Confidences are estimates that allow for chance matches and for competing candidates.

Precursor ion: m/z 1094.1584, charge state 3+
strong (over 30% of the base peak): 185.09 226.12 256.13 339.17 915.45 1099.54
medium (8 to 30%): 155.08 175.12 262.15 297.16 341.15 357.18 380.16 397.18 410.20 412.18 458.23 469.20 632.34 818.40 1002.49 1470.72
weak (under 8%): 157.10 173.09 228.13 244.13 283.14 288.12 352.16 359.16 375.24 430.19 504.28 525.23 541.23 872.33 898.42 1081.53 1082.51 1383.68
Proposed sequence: [+42.0106]-AAATADPGAGNPQAGDSSGGDSGGGLPSPGEQELSR [90%]
Modifications: acetylation on the N-terminus | Molecular formula: C131H206N42O57 | Calculated mass: 3279.4512 Da | Share of listed intensity explained: 95% | Protein match: Ran-binding protein 10 (Ranbp10, Q6VN19) | Organism: Mus musculus | Measured neutral mass: 3279.453 Da | Stretches of unproven order: A1-A2, A5-D21, G23-L26, G30-E31
Assignments: {"155.08": "int PG", "157.10": "a2", "173.09": "int AT", "175.12": "y1", "185.09": "b2", "226.12": "int PQ", "228.13": "a3", "244.13": "y4-NH3²⁺", "256.13": "b3", "262.15": "y2", "283.14": "int PGAG", "288.12": "int TAD", "297.16": "int PQA", "339.17": "b4-H2O", "341.15": "int ADPG", "357.18": "b4", "359.16": "int ATAD", "375.24": "y3", "397.18": "int GNPQ", "410.20": "b5-H2O", "412.18": "int PGEQ", "458.23": "y8²⁺", "469.20": "int PQAGD", "504.28": "y4", "525.23": "b6-H2O", "541.23": "int PGEQE", "632.34": "y5", "818.40": "y7", "898.42": "y8-NH3", "915.45": "y8", "1002.49": "y9", "1081.53": "y10-H2O", "1082.51": "y10-NH3", "1099.54": "y10", "1383.68": "y14", "1470.72": "y15"}

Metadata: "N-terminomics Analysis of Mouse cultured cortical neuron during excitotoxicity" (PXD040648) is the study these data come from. The sample analysed here came from Mus musculus. The study asks which neuronal proteins are proteolytically processed during glutamate-induced excitotoxicity, using N-terminomics (TAILS) on cultured mouse cortical neurons. Untreated neurons and neurons treated with 100 µM glutamate, with or without 20 µM calpeptin, for 30 or 240 min were differentially dimethyl-labelled and combined 1:1, in three biological replicates. These runs appear to be fractions of a calpeptin plus glutamate, 240 min, replicate 3 mix. Sample conditions: strain: C57BL/6; material: primary cortical neurons (embryonic, 7 days in vitro); medium: neurobasal medium with B27; extract: N-terminal peptide enrichment (TAILS); fraction: fraction 1. Digestion enzyme: trypsin. How were the spectra acquired? On LTQ Orbitrap, using HCD.